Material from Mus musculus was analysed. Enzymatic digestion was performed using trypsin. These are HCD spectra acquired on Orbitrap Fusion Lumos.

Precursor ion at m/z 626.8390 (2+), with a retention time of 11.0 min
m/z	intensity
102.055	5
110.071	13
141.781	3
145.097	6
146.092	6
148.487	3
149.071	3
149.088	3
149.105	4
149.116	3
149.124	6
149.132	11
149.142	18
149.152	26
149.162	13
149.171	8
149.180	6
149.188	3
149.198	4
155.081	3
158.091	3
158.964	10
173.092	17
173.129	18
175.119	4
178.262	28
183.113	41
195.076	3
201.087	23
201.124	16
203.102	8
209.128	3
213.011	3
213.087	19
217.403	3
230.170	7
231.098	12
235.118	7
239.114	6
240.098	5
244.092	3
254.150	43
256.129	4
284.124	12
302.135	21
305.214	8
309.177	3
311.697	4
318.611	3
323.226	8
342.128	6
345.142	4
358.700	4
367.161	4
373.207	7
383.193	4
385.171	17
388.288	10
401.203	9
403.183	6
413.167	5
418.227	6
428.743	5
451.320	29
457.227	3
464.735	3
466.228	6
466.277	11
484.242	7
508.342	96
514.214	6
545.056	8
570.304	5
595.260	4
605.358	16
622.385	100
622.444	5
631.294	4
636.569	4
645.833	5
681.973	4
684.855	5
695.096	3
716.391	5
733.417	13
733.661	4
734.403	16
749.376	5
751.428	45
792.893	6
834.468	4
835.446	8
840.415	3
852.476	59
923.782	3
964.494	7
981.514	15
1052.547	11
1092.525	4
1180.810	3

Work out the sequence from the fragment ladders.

Precursor m/z 626.8390, charge 2+, neutral mass 1251.663 Da.

y ladder from the C-terminus, baseline water + proton = 19.018:
y1 451.320: +432.302 = K(+304.21)
y2 508.342: +57.022 = G
y3 622.385: +114.043 = N
y4 751.428: +129.043 = E
y5 852.476: +101.048 = T
y6 981.514: +129.038 = E
y7 1052.547: +71.033 = A
Subtract the last y ion from the whole peptide (MH+): 200.12 = a gap that fits L/I + S, or T + V (order open)

The b-ion series, read from the N-terminus, with a start of 1.007 (one proton):
b2 201.124: +200.117 = a gap that fits L/I + S, or T + V (order open)
b4 401.203: +200.079 = a gap that fits A + E (order open)
b6 631.294: +230.091 = a gap that fits E + T, or M + V (order open)
(MH+ - H2O) less the final b ion: 603.37 = an open gap

Together the steps give {200.117}AETENGK(tmtpro), with each open stretch written as its mass.

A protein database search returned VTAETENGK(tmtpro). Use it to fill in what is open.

200.117 Da is VT, whose residues add up to 200.116.
Whole peptide: calculated 1251.663 Da, measured 1251.663.

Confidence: 99%
Assignments: 451.320 y1, 508.342 y2, 622.385 y3, 751.428 y4, 852.476 y5, 981.514 y6, 1052.547 y7, 201.124 b2, 401.203 b4, 631.294 b6, 605.358 y3-17, 733.417 y4-18, 734.403 y4-17, 834.468 y5-18, 835.446 y5-17, 418.227 y5-17^2, 964.494 y6-17, 183.113 b2-18, 254.150 b3-18, 383.193 b4-18, 484.242 b5-18, 173.129 a2, 373.207 a4, 145.097 int. TA-28, 155.081 int. TA-18, 173.092 int. TA, 201.087 int. AE, 203.102 int. ET-28, 213.087 int. ET-18, 231.098 int. ET, 244.092 int. EN, 284.124 int. TAE-18, 302.135 int. TAE, 345.142 int. TEN, 403.183 int. TAET, 102.055 E immonium, 305.214 tag ion